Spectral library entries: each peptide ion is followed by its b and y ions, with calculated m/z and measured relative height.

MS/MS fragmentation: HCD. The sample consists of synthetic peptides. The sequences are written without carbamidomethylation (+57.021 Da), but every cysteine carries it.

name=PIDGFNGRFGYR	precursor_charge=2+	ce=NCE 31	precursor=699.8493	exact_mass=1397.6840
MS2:
211.14, 7 = b2
326.17, 6 = b3
338.18, 1 = y2
383.19, 2 = b4
395.20, 2 = y3
435.22, 1 = y7²⁺
530.26, 1 = b5
537.27, 100 = y9²⁺
542.27, 6 = y4
594.78, 8 = y10²⁺
612.79, 1 = b11²⁺
644.30, 1 = b6
651.32, 4 = y11²⁺
857.43, 1 = b8
869.44, 1 = y7
1073.53, 1 = y9
1188.55, 2 = y10
1224.58, 4 = b11
//

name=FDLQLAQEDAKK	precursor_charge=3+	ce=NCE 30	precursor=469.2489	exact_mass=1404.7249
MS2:
147.11, 58 = y1
263.10, 87 = b2
275.21, 18 = y2
346.24, 30 = y3
359.69, 9 = y6²⁺
376.19, 26 = b3
395.21, 30 = y7²⁺
451.75, 40 = y8²⁺
461.27, 38 = y4
504.25, 50 = b4
515.78, 29 = y9²⁺
572.32, 84 = y10²⁺
590.31, 77 = y5
617.33, 37 = b5
629.84, 73 = y11²⁺
718.37, 76 = y6
789.41, 100 = y7
902.49, 80 = y8
//

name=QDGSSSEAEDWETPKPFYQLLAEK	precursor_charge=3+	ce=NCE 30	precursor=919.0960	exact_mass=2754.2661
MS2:
147.11, 29 = y1
244.09, 50 = b2
276.16, 26 = y2
301.11, 18 = b3
347.19, 68 = y3
460.28, 32 = y4
554.81, 13 = y9²⁺
573.36, 7 = y5
618.85, 5 = y10²⁺
667.38, 23 = y11²⁺
701.42, 6 = y6
717.90, 25 = y12²⁺
782.42, 8 = y13²⁺
864.48, 7 = y7
875.46, 62 = y14²⁺
932.98, 43 = y15²⁺
997.50, 49 = y16²⁺
1011.55, 7 = y8
1033.02, 85 = y17²⁺
1097.54, 33 = y18²⁺
1108.60, 100 = y9
1141.05, 65 = y19²⁺
1184.57, 33 = y20²⁺
1228.09, 14 = y21²⁺
1256.60, 34 = y22²⁺
1314.11, 14 = y23²⁺
1333.75, 67 = y11
1434.80, 23 = y12
1563.84, 6 = y13
//

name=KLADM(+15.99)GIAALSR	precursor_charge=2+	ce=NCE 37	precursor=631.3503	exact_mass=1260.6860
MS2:
175.12, 48 = y1
242.19, 19 = b2
262.15, 19 = y2
313.22, 17 = b3
375.24, 12 = y3
417.73, 2 = y8²⁺
428.25, 18 = b4
446.27, 24 = y4
517.31, 75 = y5
630.39, 23 = y6
632.31, 2 = b6
687.41, 100 = y7
745.39, 4 = b7
816.43, 6 = b8
834.45, 26 = y8
887.47, 5 = b9
949.48, 20 = y9
1020.51, 46 = y10
1133.60, 20 = y11
//

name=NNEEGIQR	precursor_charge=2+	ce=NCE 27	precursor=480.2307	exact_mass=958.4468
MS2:
175.12, 51 = y1
229.09, 39 = b2
303.18, 41 = y2
473.28, 88 = y4
602.33, 94 = y5
731.37, 100 = y6
//

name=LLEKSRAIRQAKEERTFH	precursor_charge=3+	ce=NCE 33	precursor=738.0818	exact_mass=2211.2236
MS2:
156.08, 100 = y1
227.18, 21 = b2
303.15, 11 = y2
404.19, 7 = y3
534.34, 43 = b9²⁺
560.29, 13 = y4
598.37, 12 = b10²⁺
651.34, 12 = y10²⁺
689.34, 22 = y5
697.93, 12 = b12²⁺
743.40, 12 = y12²⁺
762.45, 35 = b13²⁺
818.38, 12 = y6
826.98, 23 = b14²⁺
946.47, 15 = y7
1017.51, 11 = y8
1145.57, 12 = y9
//

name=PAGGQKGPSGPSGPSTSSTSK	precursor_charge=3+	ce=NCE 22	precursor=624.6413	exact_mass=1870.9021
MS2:
169.10, 34 = b2
226.12, 4 = b3
283.14, 3 = b4
390.70, 4 = b9²⁺
397.70, 9 = y8²⁺
411.20, 4 = b5
419.21, 8 = b10²⁺
426.21, 5 = y9²⁺
467.74, 5 = b11²⁺
511.26, 13 = b12²⁺
518.25, 23 = y11²⁺
539.29, 6 = b6
539.77, 26 = b13²⁺
546.76, 11 = y12²⁺
610.30, 5 = y6
631.81, 5 = b15²⁺
638.80, 4 = y14²⁺
667.32, 11 = y15²⁺
731.36, 4 = y16²⁺
780.40, 5 = b9
794.39, 23 = y8
795.39, 9 = y17²⁺
823.90, 4 = y18²⁺
837.42, 9 = b10
851.41, 10 = y9
852.41, 100 = y19²⁺
887.93, 39 = y20²⁺
938.44, 4 = y10
1035.50, 4 = y11
//

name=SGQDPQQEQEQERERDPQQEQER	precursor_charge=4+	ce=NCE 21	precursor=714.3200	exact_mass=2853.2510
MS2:
145.06, 5 = b2
175.12, 1 = y1
273.12, 14 = b3
388.15, 40 = b4
457.72, 1 = y7²⁺
485.20, 1 = b5
490.91, 1 = y11³⁺
533.92, 1 = y12³⁺
576.61, 1 = y13³⁺
613.26, 2 = b6
619.62, 2 = y14³⁺
647.62, 5 = b16³⁺
662.31, 5 = y15³⁺
689.32, 1 = y5
705.32, 12 = y16³⁺
741.32, 1 = b7
748.01, 7 = y17³⁺
790.69, 4 = y18³⁺
817.38, 1 = y6
823.04, 100 = y19³⁺
835.36, 1 = b14²⁺
861.39, 50 = y20³⁺
870.36, 1 = b8
904.07, 4 = y21³⁺
914.43, 3 = y7
923.08, 1 = y22³⁺
1127.46, 1 = b10
//

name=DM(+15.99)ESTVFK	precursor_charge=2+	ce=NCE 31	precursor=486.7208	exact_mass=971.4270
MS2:
147.11, 50 = y1
263.07, 30 = b2
294.18, 82 = y2
392.11, 9 = b3
393.25, 14 = y3
429.21, 15 = y7²⁺
479.14, 2 = b4
494.30, 18 = y4
581.33, 53 = y5
679.26, 1 = b6
710.37, 100 = y6
857.41, 32 = y7
//

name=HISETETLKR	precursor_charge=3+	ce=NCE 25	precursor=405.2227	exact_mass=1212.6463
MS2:
175.12, 18 = y1
208.65, 7 = y3²⁺
251.15, 44 = b2
259.18, 40 = y4²⁺
284.64, 2 = b5²⁺
303.21, 27 = y2
323.70, 7 = y5²⁺
338.18, 6 = b3
349.16, 1 = b6²⁺
374.22, 31 = y6²⁺
399.69, 3 = b7²⁺
416.30, 35 = y3
438.74, 5 = y7²⁺
467.22, 30 = b4
482.26, 100 = y8²⁺
517.35, 65 = y4
538.80, 46 = y9²⁺
568.27, 24 = b5
646.39, 21 = y5
697.32, 21 = b6
747.44, 19 = y6
798.36, 4 = b7
876.48, 7 = y7
911.45, 1 = b8
963.51, 6 = y8
//

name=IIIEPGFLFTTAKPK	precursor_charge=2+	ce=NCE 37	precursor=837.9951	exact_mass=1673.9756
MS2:
147.11, 4 = y1
227.18, 100 = b2
244.17, 22 = y2
340.26, 13 = b3
372.26, 6 = y3
443.30, 4 = y4
469.30, 5 = b4
544.35, 5 = y5
603.85, 8 = y11²⁺
645.39, 10 = y6
792.46, 14 = y7
905.55, 6 = y8
1052.61, 2 = y9
1109.64, 6 = y10
1206.69, 22 = y11
1335.73, 3 = y12
1448.81, 3 = y13
//

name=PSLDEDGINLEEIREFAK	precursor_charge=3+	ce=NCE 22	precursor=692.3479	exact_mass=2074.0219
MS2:
147.11, 21 = y1
185.09, 60 = b2
298.18, 15 = b3
382.23, 9 = y6²⁺
413.20, 29 = b4
511.27, 18 = y8²⁺
542.25, 12 = b5
624.83, 19 = y10²⁺
657.27, 15 = b6
709.89, 48 = y12²⁺
767.40, 40 = y13²⁺
831.92, 50 = y14²⁺
855.91, 11 = b15²⁺
889.43, 100 = y15²⁺
945.98, 96 = y16²⁺
964.97, 15 = b17²⁺
989.49, 91 = y17²⁺
//

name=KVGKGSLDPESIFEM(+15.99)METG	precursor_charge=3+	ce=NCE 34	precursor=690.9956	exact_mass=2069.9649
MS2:
177.09, 100 = y2
228.17, 8 = b2
285.19, 3 = b3
306.13, 5 = y3
393.23, 23 = b8²⁺
413.29, 7 = b4
441.76, 5 = b9²⁺
506.28, 17 = b10²⁺
549.79, 32 = b11²⁺
606.34, 43 = b12²⁺
670.42, 10 = b7
679.87, 27 = b13²⁺
744.39, 35 = b14²⁺
785.45, 54 = b8
817.91, 28 = b15²⁺
883.43, 7 = b16²⁺
947.95, 3 = b17²⁺
1011.55, 6 = b10
1098.58, 8 = b11
1211.66, 9 = b12
//

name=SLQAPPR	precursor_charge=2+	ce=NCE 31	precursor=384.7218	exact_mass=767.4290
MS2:
175.12, 19 = y1
201.12, 23 = b2
272.17, 14 = y2
284.66, 2 = y5²⁺
329.18, 9 = b3
369.22, 65 = y3
400.22, 2 = b4
440.26, 86 = y4
568.32, 100 = y5
//